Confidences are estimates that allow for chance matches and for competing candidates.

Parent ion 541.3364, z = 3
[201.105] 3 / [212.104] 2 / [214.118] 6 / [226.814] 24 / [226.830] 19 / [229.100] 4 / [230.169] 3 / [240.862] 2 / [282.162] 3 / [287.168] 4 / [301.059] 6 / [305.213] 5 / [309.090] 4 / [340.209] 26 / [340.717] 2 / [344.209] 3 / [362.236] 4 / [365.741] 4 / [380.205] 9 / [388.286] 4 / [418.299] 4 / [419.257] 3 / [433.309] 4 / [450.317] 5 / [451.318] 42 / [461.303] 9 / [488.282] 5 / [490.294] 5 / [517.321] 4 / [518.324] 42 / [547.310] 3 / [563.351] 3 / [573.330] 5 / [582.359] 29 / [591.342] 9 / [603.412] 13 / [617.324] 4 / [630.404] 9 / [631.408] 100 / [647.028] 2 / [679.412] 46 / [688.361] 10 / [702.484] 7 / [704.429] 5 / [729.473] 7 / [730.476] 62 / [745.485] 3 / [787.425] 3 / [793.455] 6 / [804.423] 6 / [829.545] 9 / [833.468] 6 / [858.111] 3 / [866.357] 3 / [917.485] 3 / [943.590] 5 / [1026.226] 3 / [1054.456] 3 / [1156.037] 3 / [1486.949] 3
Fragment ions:
201.105: int PM-CO
212.104: int NP
214.118: int VN
229.100: int PM
305.213: whole tag
340.209: y3 2+
362.236: b1
433.309: a2
451.318: y1
461.303: b2
518.324: b3
582.359: y2
603.412: a4
631.408: b4
679.412: y3
702.484: a5
730.476: b5
793.455: y4
829.545: b6
943.590: b7
Suggested sequence: (+304.21)-GVGLVVNPMK(+304.21) - almost certain, 99%
Calculated mass: 1620.9882 Da
Error: -0.5 ppm
Share of listed intensity explained: 67%
Bond coverage: 9 of 9
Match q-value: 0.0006
Protein match: Uncharacterized protein (Bd3740, Q6MH23)
Protein positions: 95-104
Order not fixed by the main ion series: none
Likely also present: (+304.21)-NATLEVAEALER/3 at m/z 540.64, with y4 488.282, b2 490.294, b3 591.342, y5 617.324, y6 688.361, b4 704.429, y7 787.425, b5 833.468

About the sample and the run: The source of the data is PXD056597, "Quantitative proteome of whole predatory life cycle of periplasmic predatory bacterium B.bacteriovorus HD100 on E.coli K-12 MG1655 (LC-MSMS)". This one is from Bdellovibrio bacteriovorus HD100. Recorded for this sample: strain: HD100 and K-12 MG1655; material: cell pellet; genotype: wild type; medium: Ca/HEPES buffer. The proteins underwent trypsin digestion. Source instrument: Orbitrap Fusion Lumos.